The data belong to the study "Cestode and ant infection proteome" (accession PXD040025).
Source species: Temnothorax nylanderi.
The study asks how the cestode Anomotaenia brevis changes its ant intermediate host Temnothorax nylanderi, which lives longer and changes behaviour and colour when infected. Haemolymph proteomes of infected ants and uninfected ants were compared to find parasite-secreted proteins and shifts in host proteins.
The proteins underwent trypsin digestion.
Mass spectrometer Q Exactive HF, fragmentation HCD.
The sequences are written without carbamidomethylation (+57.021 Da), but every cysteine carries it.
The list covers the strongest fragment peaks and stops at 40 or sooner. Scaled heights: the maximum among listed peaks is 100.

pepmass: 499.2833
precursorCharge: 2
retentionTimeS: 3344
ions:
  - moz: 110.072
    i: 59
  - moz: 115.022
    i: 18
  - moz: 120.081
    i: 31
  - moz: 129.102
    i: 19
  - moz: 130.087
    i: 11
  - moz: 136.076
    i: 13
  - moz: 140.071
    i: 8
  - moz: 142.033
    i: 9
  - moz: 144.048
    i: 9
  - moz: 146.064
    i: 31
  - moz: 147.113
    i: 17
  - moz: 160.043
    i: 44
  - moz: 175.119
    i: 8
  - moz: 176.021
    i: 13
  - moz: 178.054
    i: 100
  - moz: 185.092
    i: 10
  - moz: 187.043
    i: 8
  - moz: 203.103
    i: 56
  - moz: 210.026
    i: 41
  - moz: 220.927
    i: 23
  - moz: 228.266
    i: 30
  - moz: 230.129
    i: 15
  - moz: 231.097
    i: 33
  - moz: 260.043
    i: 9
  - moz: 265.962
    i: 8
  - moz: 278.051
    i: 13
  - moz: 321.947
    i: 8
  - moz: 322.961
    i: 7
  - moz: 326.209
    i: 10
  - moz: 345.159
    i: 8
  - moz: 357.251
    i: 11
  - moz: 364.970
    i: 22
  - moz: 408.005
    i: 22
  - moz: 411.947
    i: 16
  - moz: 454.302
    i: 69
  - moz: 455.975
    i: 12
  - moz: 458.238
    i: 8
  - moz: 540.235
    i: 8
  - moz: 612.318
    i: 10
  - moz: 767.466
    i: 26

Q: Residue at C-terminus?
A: Lysine, written K.

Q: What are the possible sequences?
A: TEALEPPLK
Match confidence: 95%

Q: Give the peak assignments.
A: [(454.302, "y4"), (203.103, "a2"), (231.097, "b2"), (767.466, "y7"), (129.102, "y1-H2O"), (147.113, "y1"), (130.087, "y1-NH3"), (357.251, "y3")]